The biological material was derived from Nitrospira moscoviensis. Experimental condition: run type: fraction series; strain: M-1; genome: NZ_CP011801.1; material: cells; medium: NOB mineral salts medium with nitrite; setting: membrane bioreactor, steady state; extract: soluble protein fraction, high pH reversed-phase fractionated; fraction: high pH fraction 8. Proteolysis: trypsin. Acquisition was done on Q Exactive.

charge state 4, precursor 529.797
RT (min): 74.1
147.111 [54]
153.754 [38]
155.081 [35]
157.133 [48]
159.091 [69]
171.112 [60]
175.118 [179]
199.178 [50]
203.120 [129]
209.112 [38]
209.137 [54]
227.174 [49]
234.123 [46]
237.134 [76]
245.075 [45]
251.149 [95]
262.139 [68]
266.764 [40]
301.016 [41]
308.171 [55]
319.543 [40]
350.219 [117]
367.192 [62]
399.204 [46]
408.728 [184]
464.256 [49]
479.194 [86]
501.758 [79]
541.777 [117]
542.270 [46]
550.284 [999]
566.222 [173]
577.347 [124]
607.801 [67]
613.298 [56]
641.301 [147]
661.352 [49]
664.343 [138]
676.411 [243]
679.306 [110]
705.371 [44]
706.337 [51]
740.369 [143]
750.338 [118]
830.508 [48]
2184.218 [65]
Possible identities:
- LHVLNVLLDPADRSPGMIR (confidence 0.99)
Modifications: none | Chemical formula: C93H158N28O26S | Calculated monoisotopic mass: 2115.1623 Da | Matched intensity: 59% | From protein: Pyruvate decarboxylase (cfp, A0A0K2GF34) | Protein positions: 519-537 | Order not fixed by the main ion series: L1-H2, L4-N5, A11-D12, R13-I18
Fragment assignments:
| m/z | ion |
|---|---|
| 155.081 | internal PG |
| 175.118 | y1 |
| 199.178 | internal LL-CO |
| 209.137 | internal HV-CO |
| 227.174 | internal LL |
| 237.134 | internal HV |
| 251.149 | b2 |
| 350.219 | b3 |
| 367.192 | y10 3+ |
| 399.204 | internal PGMI |
| 408.728 | y7 2+ |
| 464.256 | internal HVLN |
| 501.758 | y9 2+ |
| 541.777 | y10-NH3 2+ |
| 550.284 | y10 2+ |
| 577.347 | b5 |
| 607.801 | y11 2+ |
| 664.343 | y12 2+ |
| 676.411 | b6 |
Probable co-eluting peptide: GHLFDAVVALSGC[+57.0215]DK, 3+, precursor 530.26. Ions: y1 147.111, y2 262.139, b3 308.171, y4 479.194, y5 566.222, b6 641.301, y6 679.306, b7 740.369, y7 750.338